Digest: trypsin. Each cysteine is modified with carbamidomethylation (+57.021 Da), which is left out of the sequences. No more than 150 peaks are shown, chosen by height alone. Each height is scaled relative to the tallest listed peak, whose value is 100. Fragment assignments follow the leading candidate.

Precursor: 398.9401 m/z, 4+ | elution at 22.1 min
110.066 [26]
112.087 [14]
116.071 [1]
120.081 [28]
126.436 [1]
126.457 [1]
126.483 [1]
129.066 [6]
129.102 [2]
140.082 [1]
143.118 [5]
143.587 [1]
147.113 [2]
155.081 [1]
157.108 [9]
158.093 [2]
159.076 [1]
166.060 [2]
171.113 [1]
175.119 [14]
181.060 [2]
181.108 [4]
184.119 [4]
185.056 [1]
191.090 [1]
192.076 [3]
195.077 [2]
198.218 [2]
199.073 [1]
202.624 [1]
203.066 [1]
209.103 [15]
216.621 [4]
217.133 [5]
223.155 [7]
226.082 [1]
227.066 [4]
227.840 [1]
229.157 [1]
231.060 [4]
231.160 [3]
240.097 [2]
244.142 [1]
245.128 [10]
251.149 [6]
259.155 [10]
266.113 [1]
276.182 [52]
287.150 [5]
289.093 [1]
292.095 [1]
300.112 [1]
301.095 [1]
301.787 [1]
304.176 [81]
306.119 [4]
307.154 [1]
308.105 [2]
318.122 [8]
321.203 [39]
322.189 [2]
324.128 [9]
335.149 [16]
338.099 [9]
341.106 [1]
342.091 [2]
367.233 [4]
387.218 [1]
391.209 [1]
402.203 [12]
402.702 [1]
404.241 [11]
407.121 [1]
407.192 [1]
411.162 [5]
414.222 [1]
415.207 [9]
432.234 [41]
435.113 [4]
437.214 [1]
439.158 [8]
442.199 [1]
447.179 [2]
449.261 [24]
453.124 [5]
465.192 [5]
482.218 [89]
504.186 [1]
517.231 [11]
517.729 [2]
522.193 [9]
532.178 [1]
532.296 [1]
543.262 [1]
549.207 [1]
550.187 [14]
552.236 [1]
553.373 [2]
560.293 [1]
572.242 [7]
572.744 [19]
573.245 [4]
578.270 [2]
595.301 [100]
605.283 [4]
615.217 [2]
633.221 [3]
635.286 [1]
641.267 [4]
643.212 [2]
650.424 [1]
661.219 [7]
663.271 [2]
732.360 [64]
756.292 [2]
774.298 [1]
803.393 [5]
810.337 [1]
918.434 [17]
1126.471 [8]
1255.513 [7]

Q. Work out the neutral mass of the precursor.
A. The calculation (m/z − 1.00728) × 4 returns 1591.731 Da.

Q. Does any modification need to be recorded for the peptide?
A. Modifications to report: none.

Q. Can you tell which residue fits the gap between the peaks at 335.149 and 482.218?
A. Difference 147.069, in line with phenylalanine (F) (residue mass 147.068).

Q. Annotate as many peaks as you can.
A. Imm-R-NH3 at 112.087 | Imm-F at 120.081 | b2-H2O 2+ at 143.587 | y1-H2O at 157.108 | y1-NH3 at 158.093 | y1 at 175.119 | internal AH-CO at 181.108 | internal DD-CO at 203.066 | internal AH at 209.103 | b3 2+ at 216.621 | internal HI-CO at 223.155 | internal DD at 231.060 | internal HI at 251.149 | a2 at 276.182 | b2-NH3 at 287.150 | b2 at 304.176 | internal FC at 308.105 | y2-NH3 at 318.122 | internal AHI at 322.189 | internal DAH at 324.128 | y2 at 335.149 | y6 2+ at 402.203 | y6 2+ isotope at 402.702 | a3 at 404.241 | b3-H2O at 414.222 | b3-NH3 at 415.207 | b3 at 432.234 | internal DAHI at 437.214 | internal DDAH at 439.158 | y3-NH3 at 465.192 | y3 at 482.218 | y8 2+ at 517.231 | y8 2+ isotope at 517.729 | a4 at 532.296 | b4-NH3 at 543.262 | b4 at 560.293 | y9-NH3 2+ at 572.744 | y9-NH3 2+ isotope at 573.245 | y4-NH3 at 578.270 | y4 at 595.301 | y5 at 732.360 | y6 at 803.393

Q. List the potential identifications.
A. RFQQDDAHIFCR (firm)

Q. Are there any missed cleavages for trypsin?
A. Yes: after R1 (1 in all).

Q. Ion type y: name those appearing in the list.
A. y1, y2, y3, y4, y5, y6 and y8.